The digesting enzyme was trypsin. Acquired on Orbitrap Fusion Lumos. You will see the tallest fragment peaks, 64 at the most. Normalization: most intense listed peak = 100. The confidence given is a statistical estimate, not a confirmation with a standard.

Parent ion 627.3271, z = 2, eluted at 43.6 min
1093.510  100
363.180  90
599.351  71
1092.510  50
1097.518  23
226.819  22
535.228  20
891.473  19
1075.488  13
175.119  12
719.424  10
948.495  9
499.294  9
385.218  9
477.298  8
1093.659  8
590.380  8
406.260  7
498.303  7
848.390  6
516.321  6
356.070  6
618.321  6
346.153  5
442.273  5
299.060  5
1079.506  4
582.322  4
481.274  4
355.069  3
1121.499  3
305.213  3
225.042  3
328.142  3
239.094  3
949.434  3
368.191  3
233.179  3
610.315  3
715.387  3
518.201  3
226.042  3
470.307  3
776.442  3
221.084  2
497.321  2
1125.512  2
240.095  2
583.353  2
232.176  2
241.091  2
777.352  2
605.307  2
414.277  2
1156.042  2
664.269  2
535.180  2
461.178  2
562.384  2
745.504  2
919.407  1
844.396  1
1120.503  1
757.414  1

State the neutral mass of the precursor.
1252.640 Da; that is (m/z − 1.00728) times 2.

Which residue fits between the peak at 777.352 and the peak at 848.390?
Observed difference: 71.038. Matching residue: alanine (A). Residue mass: 71.037.

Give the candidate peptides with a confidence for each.
- (tmtpro)-TALEGDGMR (confident, 99%)

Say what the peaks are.
y3 (363.180), y5 (535.228), b6 (891.473), y1 (175.119), b4 (719.424), b7 (948.495), b2 (477.298), b3 (590.380), b1 (406.260), y8 (848.390), precursor-H2O++ (618.321), y3-NH3 (346.153), intact tag (305.213), y5-NH3 (518.201), b5 (776.442), y7 (777.352), y6 (664.269), y4-NH3 (461.178), a3 (562.384)

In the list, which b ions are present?
b1, b2, b3, b4, b5, b6 and b7.

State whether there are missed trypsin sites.
None.